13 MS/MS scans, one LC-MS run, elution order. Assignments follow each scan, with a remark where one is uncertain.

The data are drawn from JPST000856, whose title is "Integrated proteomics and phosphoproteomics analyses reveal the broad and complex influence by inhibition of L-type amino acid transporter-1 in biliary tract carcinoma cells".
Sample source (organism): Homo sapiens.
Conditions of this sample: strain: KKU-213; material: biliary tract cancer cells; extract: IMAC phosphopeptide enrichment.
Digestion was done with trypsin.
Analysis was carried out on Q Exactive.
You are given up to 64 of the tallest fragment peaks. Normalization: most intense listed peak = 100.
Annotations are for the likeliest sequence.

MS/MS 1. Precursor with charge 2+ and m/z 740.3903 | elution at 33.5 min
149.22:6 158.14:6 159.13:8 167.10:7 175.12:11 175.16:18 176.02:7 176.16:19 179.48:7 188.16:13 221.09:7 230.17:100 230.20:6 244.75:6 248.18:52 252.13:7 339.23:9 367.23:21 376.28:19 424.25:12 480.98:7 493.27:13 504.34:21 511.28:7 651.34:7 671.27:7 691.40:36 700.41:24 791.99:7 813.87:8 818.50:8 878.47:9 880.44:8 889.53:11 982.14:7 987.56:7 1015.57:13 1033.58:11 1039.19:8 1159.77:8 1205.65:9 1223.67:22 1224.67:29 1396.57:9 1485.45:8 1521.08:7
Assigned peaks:
376.28 → y1
504.34 → y2
818.50 → y5
889.53 → y6
367.23 → b1
424.25 → b2
1015.57 → y8-H3PO4
493.27 → b3-H3PO4
651.34 → b5-H3PO4
878.47 → b7-H3PO4
339.23 → a1
691.40 → precursor-H3PO4^2
230.17 → cleaved tag
First choice: [+229.1629]-HGS[+79.9663]ASQVQK[+229.1629]
Probability correct: 0.95
Also possible: none found
Chemical formula: C54[13C]8H105N16[15N]2O21P | Explained intensity: 43% | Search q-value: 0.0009 | Organism: Homo sapiens | Stretches of unproven order: S5-V7

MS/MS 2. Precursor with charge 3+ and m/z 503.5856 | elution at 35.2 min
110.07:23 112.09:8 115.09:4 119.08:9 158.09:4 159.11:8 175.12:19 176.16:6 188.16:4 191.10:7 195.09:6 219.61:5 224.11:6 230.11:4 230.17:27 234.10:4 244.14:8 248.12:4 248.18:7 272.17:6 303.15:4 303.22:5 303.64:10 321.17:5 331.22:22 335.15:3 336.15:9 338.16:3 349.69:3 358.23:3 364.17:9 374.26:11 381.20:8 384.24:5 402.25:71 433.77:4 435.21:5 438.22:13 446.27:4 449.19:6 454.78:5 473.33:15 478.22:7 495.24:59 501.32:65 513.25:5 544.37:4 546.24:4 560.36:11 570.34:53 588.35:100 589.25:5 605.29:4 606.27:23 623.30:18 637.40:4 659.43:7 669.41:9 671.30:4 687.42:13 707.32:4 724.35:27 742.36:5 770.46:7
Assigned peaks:
175.12 → y1
331.22 → b1
402.25 → b2
501.32 → b3
588.35 → b4
687.42 → b5
158.09 → y1-NH3
244.14 → y2-H3PO4
381.20 → y3-H3PO4
191.10 → y3-H3PO4^2
438.22 → y4-H3PO4
219.61 → y4-H3PO4^2
495.24 → y5-H3PO4
248.12 → y5-H3PO4^2
623.30 → y6-H3PO4
724.35 → y7-H3PO4
384.24 → b2-H2O
570.34 → b4-H2O
669.41 → b5-H2O
770.46 → b6-H2O
303.22 → a1
374.26 → a2
473.33 → a3
560.36 → a4
659.43 → a5
195.09 → int(GH)
230.11 → int(TQ)
110.07 → immonium H
112.09 → immonium R-NH3
230.17 → cleaved tag
First choice: [+229.1629]-TAVSVTQGGHS[+79.9663]R
Probability correct: 0.99
Also possible: none found
Chemical formula: C56[13C]4H103N19[15N]O23P | Explained intensity: 76% | Organism: Homo sapiens | Stretches of unproven order: T6-S11

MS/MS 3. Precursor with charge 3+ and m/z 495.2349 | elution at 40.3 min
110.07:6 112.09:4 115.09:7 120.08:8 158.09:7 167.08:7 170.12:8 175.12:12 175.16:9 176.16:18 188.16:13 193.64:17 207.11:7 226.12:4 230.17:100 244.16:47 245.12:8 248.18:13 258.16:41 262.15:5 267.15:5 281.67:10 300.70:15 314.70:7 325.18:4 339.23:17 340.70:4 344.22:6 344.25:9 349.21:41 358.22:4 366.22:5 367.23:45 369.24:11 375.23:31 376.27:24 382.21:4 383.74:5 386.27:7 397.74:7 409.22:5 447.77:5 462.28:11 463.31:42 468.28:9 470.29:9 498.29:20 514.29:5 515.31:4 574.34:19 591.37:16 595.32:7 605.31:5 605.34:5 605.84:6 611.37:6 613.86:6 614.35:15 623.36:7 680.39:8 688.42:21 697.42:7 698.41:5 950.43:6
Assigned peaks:
175.12 → y1
262.15 → y2
409.22 → y3
595.32 → y5
367.23 → b1
158.09 → y1-NH3
245.12 → y2-NH3
267.15 → b3-H3PO4^2
339.23 → a1
110.07 → immonium H
112.09 → immonium R-NH3
120.08 → immonium F
230.17 → cleaved tag
First choice: [+229.1629]-HPS[+79.9663]GSNVSFSR
Probability correct: 0.75
Also possible: [+229.1629]-HPSGS[+79.9663]NVSFSR (confidence 0.15)
Organism: Homo sapiens

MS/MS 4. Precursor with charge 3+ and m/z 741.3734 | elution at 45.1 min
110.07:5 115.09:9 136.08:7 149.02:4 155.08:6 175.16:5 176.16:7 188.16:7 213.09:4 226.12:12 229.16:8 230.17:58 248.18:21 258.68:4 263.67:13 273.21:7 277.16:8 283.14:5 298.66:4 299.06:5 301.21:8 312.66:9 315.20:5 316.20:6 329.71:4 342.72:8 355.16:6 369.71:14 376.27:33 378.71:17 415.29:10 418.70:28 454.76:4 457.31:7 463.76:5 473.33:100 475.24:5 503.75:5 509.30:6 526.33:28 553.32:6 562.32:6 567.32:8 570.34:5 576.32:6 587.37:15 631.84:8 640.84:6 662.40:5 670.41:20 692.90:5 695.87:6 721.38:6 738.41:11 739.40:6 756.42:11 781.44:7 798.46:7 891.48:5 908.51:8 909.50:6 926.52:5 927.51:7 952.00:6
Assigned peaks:
376.27 → y1
473.33 → y2
587.37 → y3
301.21 → b1
457.31 → b2
229.16 → b2^2
312.66 → b3^2
418.70 → b5^2
475.24 → b6^2
503.75 → b7^2
570.34 → y3-NH3
670.41 → y4-CH4SO
798.46 → y5-CH4SO
927.51 → y6-CH4SO
526.33 → b3-H3PO4
263.67 → b3-H3PO4^2
738.41 → b5-H3PO4
369.71 → b5-H3PO4^2
908.51 → b7-H3PO4
454.76 → b7-H3PO4^2
567.32 → b9-H3PO4^2
631.84 → b10-H3PO4^2
695.87 → b11-H3PO4^2
273.21 → a1
155.08 → int(GP)
213.09 → int(PD)
226.12 → int(PQ)
283.14 → int(GPQ)
355.16 → int(PQE)
230.17 → cleaved tag
First choice: [+229.1629]-ARS[+79.9663]PDLGPQEQM[+15.9949]NPK[+229.1629]
Probability correct: 0.99
Also possible: none found
Chemical formula: C85[13C]8H155N24[15N]2O32PS | Explained intensity: 66% | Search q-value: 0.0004 | Organism: Homo sapiens | Stretches of unproven order: P4-D5, P8-M12

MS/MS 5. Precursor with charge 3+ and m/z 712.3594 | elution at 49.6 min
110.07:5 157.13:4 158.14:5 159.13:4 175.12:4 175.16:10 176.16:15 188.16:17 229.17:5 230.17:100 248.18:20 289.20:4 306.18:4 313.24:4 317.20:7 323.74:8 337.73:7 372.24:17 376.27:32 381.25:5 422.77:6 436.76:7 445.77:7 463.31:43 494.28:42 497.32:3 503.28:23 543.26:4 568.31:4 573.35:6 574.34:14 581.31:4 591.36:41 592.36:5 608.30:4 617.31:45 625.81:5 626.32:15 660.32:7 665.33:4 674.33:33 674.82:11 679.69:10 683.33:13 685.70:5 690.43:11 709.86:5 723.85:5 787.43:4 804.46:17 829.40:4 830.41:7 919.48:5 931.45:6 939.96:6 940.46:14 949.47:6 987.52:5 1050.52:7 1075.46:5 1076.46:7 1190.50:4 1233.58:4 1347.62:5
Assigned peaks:
376.27 → y1
463.31 → y2
591.36 → y3
690.43 → y4
317.20 → b1
337.73 → b2^2
574.34 → y3-NH3
372.24 → b3-H3PO4^2
436.76 → b4-H3PO4^2
494.28 → b5-H3PO4^2
617.31 → b7-H3PO4^2
674.33 → b8-H3PO4^2
289.20 → a1
230.17 → cleaved tag
First choice: [+229.1629]-SK[+229.1629]S[+79.9663]EDMDNVQSK[+229.1629]
Probability correct: 0.98
Also possible: none found
Chemical formula: C77[13C]12H151N19[15N]3O33PS | Explained intensity: 53% | Organism: Homo sapiens | Stretches of unproven order: S3-N8

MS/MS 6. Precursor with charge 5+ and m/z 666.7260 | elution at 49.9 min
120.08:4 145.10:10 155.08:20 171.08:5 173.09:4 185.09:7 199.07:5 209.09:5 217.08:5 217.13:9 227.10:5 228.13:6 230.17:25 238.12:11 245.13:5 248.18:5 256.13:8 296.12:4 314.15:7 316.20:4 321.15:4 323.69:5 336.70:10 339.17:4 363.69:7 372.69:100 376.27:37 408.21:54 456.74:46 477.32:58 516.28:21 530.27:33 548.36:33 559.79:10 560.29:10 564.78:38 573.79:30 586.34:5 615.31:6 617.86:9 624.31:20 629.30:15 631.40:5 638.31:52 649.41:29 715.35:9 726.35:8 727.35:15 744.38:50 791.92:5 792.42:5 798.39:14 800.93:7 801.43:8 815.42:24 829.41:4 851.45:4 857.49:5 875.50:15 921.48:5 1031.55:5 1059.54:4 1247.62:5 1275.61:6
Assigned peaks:
376.27 → y1
477.32 → y2
548.36 → y3
649.41 → y4
875.50 → y6
744.38 → b5
372.69 → b5^2
815.42 → b6
408.21 → b6^2
456.74 → b7^2
1059.54 → b8
530.27 → b8^2
573.79 → b9^2
1275.61 → b10
638.31 → b10^2
715.35 → b12^2
631.40 → y4-H2O
316.20 → y4-H2O^2
857.49 → y6-H2O
1031.55 → y8-H3PO4
516.28 → y8-H3PO4^2
800.93 → y13-H3PO4^2
851.45 → y14-H3PO4^2
727.35 → b5-NH3
363.69 → b5-H2O^2
798.39 → b6-NH3
564.78 → b9-H2O^2
629.30 → b10-H2O^2
1247.62 → a10
145.10 → int(TA-CO)
155.08 → int(PG)
173.09 → int(TA)
185.09 → int(PS)
199.07 → int(SE-H2O)
209.09 → int(EP-H2O)
217.08 → int(SE)
217.13 → int(PF-CO)
227.10 → int(EP)
238.12 → int(PGT-H2O)
245.13 → int(PF)
256.13 → int(PGT)
120.08 → immonium F
230.17 → cleaved tag
801.43 → y13-H3PO4^2+i
First choice: [+229.1629]-RGEGDAPFSEPGTTSTQRPSS[+79.9663]PETATK[+229.1629]
Probability correct: 0.65
Also possible: [+229.1629]-RGEGDAPFSEPGTTSTQRPS[+79.9663]SPETATK[+229.1629] (confidence 0.15); [+229.1629]-RGEGDAPFSEPGTTS[+79.9663]TQRPSSPETATK[+229.1629] (confidence 0.10); [+229.1629]-RGEGDAPFSEPGTTST[+79.9663]QRPSSPETATK[+229.1629] (confidence 0.10)
Organism: Homo sapiens

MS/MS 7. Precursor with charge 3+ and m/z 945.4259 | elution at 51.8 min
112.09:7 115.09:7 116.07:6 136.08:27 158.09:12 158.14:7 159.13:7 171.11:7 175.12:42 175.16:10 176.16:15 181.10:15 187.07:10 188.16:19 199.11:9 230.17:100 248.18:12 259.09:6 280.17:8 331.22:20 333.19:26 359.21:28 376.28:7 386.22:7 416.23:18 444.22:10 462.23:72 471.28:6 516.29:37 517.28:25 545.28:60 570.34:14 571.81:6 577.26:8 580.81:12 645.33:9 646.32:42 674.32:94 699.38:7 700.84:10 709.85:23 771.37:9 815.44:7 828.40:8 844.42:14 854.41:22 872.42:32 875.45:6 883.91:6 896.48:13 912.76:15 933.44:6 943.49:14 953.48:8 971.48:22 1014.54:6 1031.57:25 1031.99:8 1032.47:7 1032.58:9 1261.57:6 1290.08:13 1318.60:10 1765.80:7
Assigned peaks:
175.12 → y1
333.19 → y3
462.23 → y4
577.26 → y5
1031.57 → y7
516.29 → y7^2
580.81 → y8^2
645.33 → y9^2
709.85 → y10^2
359.21 → b1
416.23 → b2
545.28 → b3
674.32 → b4
771.37 → b5
872.42 → b6
971.48 → b7
158.09 → y1-NH3
444.22 → y4-H2O
1014.54 → y7-NH3
571.81 → y8-H2O^2
700.84 → y10-H2O^2
1765.80 → y13-H3PO4
1031.99 → y16-H3PO4^2
854.41 → b6-H2O
953.48 → b7-H2O
1318.60 → b10-H3PO4
331.22 → a1
517.28 → a3
646.32 → a4
844.42 → a6
943.49 → a7
912.76 → precursor-H3PO4^3
171.11 → int(PT-CO)
181.10 → int(PT-H2O)
187.07 → int(GE)
199.11 → int(PT)
259.09 → int(EE)
570.34 → int(PK[+229.1629]D)
699.38 → int(EPK[+229.1629]D)
112.09 → immonium R-NH3
136.08 → immonium Y
230.17 → cleaved tag
First choice: [+229.1629]-EGEEPTVYS[+79.9663]DEEEPK[+229.1629]DESAR
Probability correct: 0.98
Also possible: none found
Chemical formula: C110[13C]8H183N26[15N]2O50P | Explained intensity: 83% | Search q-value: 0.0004 | Organism: Homo sapiens | Stretches of unproven order: Y8-D10, P14-K15, S18-A19

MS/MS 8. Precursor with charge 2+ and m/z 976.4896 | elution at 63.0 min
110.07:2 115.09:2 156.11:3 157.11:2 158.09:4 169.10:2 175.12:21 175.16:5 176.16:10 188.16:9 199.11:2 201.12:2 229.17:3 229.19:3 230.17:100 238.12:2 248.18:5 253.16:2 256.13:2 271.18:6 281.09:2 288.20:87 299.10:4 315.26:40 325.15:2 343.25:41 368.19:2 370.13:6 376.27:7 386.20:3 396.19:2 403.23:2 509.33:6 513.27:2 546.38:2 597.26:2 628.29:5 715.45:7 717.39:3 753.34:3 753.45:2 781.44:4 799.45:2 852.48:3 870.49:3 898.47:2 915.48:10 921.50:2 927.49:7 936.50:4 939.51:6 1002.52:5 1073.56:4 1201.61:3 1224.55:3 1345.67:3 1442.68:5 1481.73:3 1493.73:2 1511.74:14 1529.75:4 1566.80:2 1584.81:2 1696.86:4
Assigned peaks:
175.12 → y1
288.20 → y2
403.23 → y3
717.39 → y7
915.48 → y9
1002.52 → y10
1073.56 → y11
1201.61 → y13
1345.67 → y15
343.25 → b1
157.11 → y1-H2O
158.09 → y1-NH3
271.18 → y2-NH3
386.20 → y3-NH3
898.47 → y9-NH3
1511.74 → y17-H3PO4
509.33 → b3-H3PO4
781.44 → b7-H3PO4
852.48 → b8-H3PO4
939.51 → b9-H3PO4
1566.80 → b16-H3PO4
315.26 → a1
927.49 → precursor-H3PO4^2
199.11 → int(PT)
238.12 → int(ASP-H2O)
256.13 → int(ASP)
513.27 → int(PTGSAV)
230.17 → cleaved tag
First choice: [+229.1629]-LPS[+79.9663]GSGAASPTGSAVDIR
Probability correct: 0.95
Also possible: none found
Chemical formula: C76[13C]4H136N22[15N]O31P | Explained intensity: 76% | Organism: Homo sapiens | Stretches of unproven order: P2-S3, G4-S5, G6-A7, P10-T11, G12-V15

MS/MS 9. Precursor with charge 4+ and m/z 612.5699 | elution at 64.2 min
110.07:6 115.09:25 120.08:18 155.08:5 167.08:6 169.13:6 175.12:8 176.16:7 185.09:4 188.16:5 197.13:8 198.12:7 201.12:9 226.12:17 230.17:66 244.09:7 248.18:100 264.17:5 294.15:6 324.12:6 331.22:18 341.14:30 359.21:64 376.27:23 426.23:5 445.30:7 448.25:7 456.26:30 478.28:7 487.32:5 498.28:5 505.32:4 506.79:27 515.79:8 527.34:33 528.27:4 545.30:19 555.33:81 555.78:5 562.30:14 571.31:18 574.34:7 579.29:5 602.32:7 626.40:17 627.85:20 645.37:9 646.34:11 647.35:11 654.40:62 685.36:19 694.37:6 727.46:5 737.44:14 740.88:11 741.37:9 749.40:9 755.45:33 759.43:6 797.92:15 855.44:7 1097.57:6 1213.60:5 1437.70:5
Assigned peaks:
376.27 → y1
555.78 → y8^2
359.21 → b1
456.26 → b2
555.33 → b3
654.40 → b4
755.45 → b5
445.30 → y2-H3PO4
574.34 → y3-H3PO4
645.37 → y4-H3PO4
478.28 → y7-H3PO4^2
506.79 → y8-H3PO4^2
571.31 → y9-H3PO4^2
627.85 → y10-H3PO4^2
685.36 → y11-H3PO4^2
749.40 → y12-H3PO4^2
797.92 → y13-H3PO4^2
737.44 → b5-H2O
331.22 → a1
527.34 → a3
626.40 → a4
727.46 → a5
155.08 → int(GP)
169.13 → int(PV-CO)
197.13 → int(PV)
198.12 → int(PQ-CO)
201.12 → int(VT)
226.12 → int(PQ)
244.09 → int(QD)
341.14 → int(PQD)
426.23 → int(VTPQ)
230.17 → cleaved tag
First choice: [+229.1629]-EPVVTPQDLEGPGRAES[+79.9663]K[+229.1629]
Probability correct: 0.99
Also possible: none found
Chemical formula: C97[13C]8H174N25[15N]2O37P | Explained intensity: 66% | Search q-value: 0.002 | Organism: Homo sapiens | Stretches of unproven order: P6-E10, G11-S17

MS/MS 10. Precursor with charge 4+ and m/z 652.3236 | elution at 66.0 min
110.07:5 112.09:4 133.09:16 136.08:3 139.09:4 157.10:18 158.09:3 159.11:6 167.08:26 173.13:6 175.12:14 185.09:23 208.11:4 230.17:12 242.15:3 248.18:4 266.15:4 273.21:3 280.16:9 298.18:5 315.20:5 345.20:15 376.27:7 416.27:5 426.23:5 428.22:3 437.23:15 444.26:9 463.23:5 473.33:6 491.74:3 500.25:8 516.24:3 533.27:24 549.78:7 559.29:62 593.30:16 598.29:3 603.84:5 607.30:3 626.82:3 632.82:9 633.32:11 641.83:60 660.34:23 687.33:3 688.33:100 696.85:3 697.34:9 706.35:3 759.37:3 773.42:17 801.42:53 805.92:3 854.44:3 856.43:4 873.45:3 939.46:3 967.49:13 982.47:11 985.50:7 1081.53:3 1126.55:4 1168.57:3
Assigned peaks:
175.12 → y1
533.27 → y5
873.45 → y8
437.23 → y8^2
345.20 → b1
444.26 → b2
559.29 → b3
688.33 → b4
801.42 → b5
985.50 → b7
158.09 → y1-NH3
516.24 → y5-NH3
759.37 → y7-NH3
856.43 → y8-NH3
428.22 → y8-H2O^2
500.25 → y10-H3PO4^2
549.78 → y11-H3PO4^2
593.30 → y12-H3PO4^2
641.83 → y13-H3PO4^2
805.92 → y16-H3PO4^2
854.44 → y17-H3PO4^2
967.49 → b7-H2O
416.27 → a2
660.34 → a4
773.42 → a5
157.10 → int(VG)
167.08 → int(PS-H2O)
185.09 → int(PS)
242.15 → int(LQ)
280.16 → int(LPS-H2O)
298.18 → int(LPS)
426.23 → int(PSLQ)
112.09 → immonium R-NH3
230.17 → cleaved tag
First choice: [+229.1629]-DVDELPSLQPSVGS[+79.9663]PSRPSSSR
Probability correct: 0.99
Also possible: none found
Chemical formula: C103[13C]4H178N30[15N]O42P | Explained intensity: 79% | Organism: Homo sapiens | Stretches of unproven order: P6-S7, L8-S14, P15-R17, P18-S21

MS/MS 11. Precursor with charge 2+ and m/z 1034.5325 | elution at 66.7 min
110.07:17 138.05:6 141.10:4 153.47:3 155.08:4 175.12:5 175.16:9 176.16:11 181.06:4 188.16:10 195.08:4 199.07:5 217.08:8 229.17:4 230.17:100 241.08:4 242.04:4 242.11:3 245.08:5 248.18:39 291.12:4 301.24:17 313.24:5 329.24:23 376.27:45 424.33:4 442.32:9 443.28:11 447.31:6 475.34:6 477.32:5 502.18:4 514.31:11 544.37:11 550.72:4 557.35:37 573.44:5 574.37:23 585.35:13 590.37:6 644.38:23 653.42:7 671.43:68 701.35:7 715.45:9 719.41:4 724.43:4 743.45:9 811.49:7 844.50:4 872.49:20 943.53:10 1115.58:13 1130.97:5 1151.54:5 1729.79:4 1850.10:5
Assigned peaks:
376.27 → y1
477.32 → y2
574.37 → y3
671.43 → y4
329.24 → b1
442.32 → b2
557.35 → b3
644.38 → b4
743.45 → b5
872.49 → b6
943.53 → b7
1115.58 → b9
653.42 → y4-H2O
301.24 → a1
715.45 → a5
844.50 → a6
199.07 → int(DT-H2O)
217.08 → int(DT)
230.17 → cleaved tag
First choice: [+229.1629]-VLDSVEAGDTT[+79.9663]PPTK[+229.1629]
Probability correct: 0.80
Also possible: [+229.1629]-VLDSVEAGDT[+79.9663]TPPTK[+229.1629] (confidence 0.15)
Organism: Homo sapiens

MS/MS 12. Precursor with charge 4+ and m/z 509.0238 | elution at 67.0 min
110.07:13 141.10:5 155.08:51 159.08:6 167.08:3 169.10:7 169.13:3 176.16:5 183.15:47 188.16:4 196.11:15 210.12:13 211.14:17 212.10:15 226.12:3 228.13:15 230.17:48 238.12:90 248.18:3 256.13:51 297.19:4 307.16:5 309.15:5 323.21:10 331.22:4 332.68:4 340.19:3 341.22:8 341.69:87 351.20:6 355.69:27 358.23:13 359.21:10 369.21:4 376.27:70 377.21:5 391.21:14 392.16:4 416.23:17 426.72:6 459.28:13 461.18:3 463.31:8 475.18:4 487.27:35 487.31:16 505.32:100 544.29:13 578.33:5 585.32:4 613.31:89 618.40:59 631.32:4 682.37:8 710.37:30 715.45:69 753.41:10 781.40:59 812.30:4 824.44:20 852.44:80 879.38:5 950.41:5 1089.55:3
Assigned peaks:
376.27 → y1
505.32 → y2
618.40 → y3
715.45 → y4
358.23 → y4^2
359.21 → b1
416.23 → b2
487.27 → b3
544.29 → b4
879.38 → b7
950.41 → b8
487.31 → y2-H2O
613.31 → b5-H3PO4
710.37 → b6-H3PO4
781.40 → b7-H3PO4
852.44 → b8-H3PO4
331.22 → a1
459.28 → a3
141.10 → int(PA-CO)
155.08 → int(PG)
159.08 → int(GT)
169.10 → int(PA)
183.15 → int(LP-CO)
211.14 → int(LP)
226.12 → int(APG)
238.12 → int(PGT-H2O)
256.13 → int(PGT)
340.19 → int(PLE)
369.21 → int(PGTL)
230.17 → cleaved tag
First choice: [+229.1629]-EGAGS[+79.9663]PAAPGTLPLEK[+229.1629]
Probability correct: 0.99
Also possible: none found
Chemical formula: C81[13C]8H148N19[15N]2O30P | Explained intensity: 75% | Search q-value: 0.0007 | Organism: Homo sapiens | Stretches of unproven order: S5-A7, P9-L12

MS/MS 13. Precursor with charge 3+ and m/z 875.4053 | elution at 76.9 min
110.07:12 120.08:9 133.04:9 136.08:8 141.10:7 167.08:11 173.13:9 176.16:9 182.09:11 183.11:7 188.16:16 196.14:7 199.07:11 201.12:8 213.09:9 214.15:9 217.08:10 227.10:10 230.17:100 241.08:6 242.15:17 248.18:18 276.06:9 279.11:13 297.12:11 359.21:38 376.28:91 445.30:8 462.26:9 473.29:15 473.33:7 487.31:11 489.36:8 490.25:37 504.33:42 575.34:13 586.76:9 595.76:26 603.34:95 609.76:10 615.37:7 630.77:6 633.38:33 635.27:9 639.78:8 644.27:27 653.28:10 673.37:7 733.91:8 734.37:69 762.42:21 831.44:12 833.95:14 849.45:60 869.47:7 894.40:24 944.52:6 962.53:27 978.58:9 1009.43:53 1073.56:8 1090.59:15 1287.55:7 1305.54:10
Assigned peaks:
376.28 → y1
504.33 → y2
633.38 → y3
762.42 → y4
849.45 → y5
962.53 → y6
1090.59 → y7
359.21 → b1
490.25 → b2
603.34 → b3
734.37 → b4
894.40 → b5
1009.43 → b6
487.31 → y2-NH3
615.37 → y3-H2O
831.44 → y5-H2O
944.52 → y6-H2O
1073.56 → y7-NH3
462.26 → a2
575.34 → a3
173.13 → int(SI-CO)
183.11 → int(SI-H2O)
199.07 → int(DT-H2O)
201.12 → int(SI)
214.15 → int(IQ-CO)
217.08 → int(DT)
242.15 → int(IQ)
276.06 → int(C[+57.0215]D)
133.04 → immonium C(cam)
230.17 → cleaved tag
First choice: [+229.1629]-EMLMC[+57.0215]DTS[+79.9663]GSIQLSEEQK[+229.1629]
Probability correct: 0.55
Also possible: [+229.1629]-EMLMC[+57.0215]DTSGS[+79.9663]IQLSEEQK[+229.1629] (confidence 0.25); [+229.1629]-EMLMC[+57.0215]DT[+79.9663]SGSIQLSEEQK[+229.1629] (confidence 0.15)
Organism: Homo sapiens